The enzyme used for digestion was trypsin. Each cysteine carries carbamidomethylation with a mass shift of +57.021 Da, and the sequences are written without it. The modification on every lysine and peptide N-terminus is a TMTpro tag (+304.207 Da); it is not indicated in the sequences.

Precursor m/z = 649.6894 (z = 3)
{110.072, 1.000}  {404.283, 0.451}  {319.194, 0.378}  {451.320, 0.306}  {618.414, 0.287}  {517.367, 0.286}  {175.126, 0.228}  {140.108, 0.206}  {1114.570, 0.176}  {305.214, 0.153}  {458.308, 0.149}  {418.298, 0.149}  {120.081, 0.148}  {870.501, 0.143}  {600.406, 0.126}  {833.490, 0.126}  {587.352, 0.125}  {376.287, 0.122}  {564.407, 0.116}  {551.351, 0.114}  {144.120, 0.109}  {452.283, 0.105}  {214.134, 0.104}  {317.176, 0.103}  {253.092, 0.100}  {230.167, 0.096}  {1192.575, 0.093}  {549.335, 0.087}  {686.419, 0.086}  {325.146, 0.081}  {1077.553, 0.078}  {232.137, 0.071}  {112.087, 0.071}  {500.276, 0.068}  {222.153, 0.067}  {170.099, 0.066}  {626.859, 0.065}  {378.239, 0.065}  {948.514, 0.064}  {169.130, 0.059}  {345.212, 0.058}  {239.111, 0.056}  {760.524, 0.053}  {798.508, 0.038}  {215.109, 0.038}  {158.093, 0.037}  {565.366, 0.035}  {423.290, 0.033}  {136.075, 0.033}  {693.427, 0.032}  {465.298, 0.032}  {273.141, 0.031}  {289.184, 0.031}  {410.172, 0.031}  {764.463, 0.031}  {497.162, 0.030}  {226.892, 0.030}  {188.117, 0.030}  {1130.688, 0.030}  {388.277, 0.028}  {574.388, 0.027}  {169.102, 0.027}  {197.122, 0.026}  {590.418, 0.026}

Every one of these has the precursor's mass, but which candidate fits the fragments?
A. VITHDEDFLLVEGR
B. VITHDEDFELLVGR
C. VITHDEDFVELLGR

Candidate C: VITHDEDFVELLGR. Matching b and y ions: 13 for A, 13 for B and 15 for C.

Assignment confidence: 99%
Labelled peaks: {"232.137": "y2 +GR", "458.308": "y4 +LL", "587.352": "y5 +E", "686.419": "y6 +V", "833.490": "y7 +F", "948.514": "y8 +D", "1077.553": "y9 +E", "1192.575": "y10 +D", "404.283": "b1 +V", "517.367": "b2 +I", "618.414": "b3 +T", "378.239": "b4(2+) +H", "870.501": "b5 +D", "500.276": "b6(2+) +E", "1114.570": "b7 +D", "158.093": "y1-NH3", "600.406": "b3-H2O", "376.287": "a1", "590.418": "a3", "239.111": "TH internal", "253.092": "HD internal", "497.162": "HDED internal", "110.072": "Imm-H", "112.087": "Imm-R-NH3", "120.081": "Imm-F", "305.214": "cleaved tag"}